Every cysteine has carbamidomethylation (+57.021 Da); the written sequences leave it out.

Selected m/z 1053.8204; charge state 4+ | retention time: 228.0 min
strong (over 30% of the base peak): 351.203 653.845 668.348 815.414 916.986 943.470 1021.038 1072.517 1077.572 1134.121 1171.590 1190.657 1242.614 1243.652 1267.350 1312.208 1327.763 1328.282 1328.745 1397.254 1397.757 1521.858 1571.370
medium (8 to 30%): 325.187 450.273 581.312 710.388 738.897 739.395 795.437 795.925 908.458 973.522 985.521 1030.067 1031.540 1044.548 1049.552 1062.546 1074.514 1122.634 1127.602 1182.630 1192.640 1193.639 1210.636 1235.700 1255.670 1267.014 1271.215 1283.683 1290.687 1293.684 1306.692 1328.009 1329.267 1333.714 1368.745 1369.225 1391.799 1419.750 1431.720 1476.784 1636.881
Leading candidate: LTQAAVETHLQNLGLGGELLLAARALQSTAVEQFSMVFGK
Match confidence: 0.99
Other contenders: nothing close
Molecular formula: C187H307N51O57S
Monoisotopic mass: 4211.2413 Da
Precursor mass error: +2.7 ppm
Share of listed intensity explained: 74%
Bond coverage: 26 of 39
Source protein: Atypical kinase COQ8A, mitochondrial (Coq8a, Q60936)
Organism: Mus musculus
Precursor neutral mass: 4211.252 Da
Residues whose order the peaks leave open: L1-Q3, A5-Q11, G17-E18, A23-R24, S28-T29, F38-K40
Fragment ions: 325.187 b3-H2O, 351.203 y3, 450.273 y4, 581.312 y5, 653.845 b12²⁺, 668.348 y6, 710.388 b13²⁺, 738.897 b14²⁺, 739.395 b14²⁺+i, 795.437 b15²⁺, 815.414 y7, 908.458 b18-NH3²⁺, 916.986 b18²⁺, 943.470 y8, 973.522 b19²⁺, 985.521 y18²⁺, 1021.038 y19²⁺, 1030.067 b20²⁺, 1049.552 precursor-NH3⁴⁺, 1072.517 y9, 1077.572 y20²⁺, 1134.121 y21²⁺, 1171.590 y10, 1190.657 y22²⁺, 1192.640 b11, 1193.639 b11+i, 1235.700 b24²⁺, 1242.614 y11, 1267.014 y36³⁺, 1267.350 y36³⁺+i, 1271.215 b25²⁺, 1283.683 y24²⁺, 1290.687 y37³⁺, 1306.692 b12, 1312.208 y25²⁺, 1327.763 b26²⁺, 1368.745 y26²⁺, 1391.799 b27²⁺, 1397.254 y27²⁺, 1397.757 y27²⁺+i, 1419.750 b13, 1476.784 b14

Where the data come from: Sample source (organism): Mus musculus. Experimental condition: material: primary hepatocytes; genotype: liver-specific Cluh knockout. Peptides were generated by digestion with trypsin. Fragmentation: HCD; instrument: Q Exactive.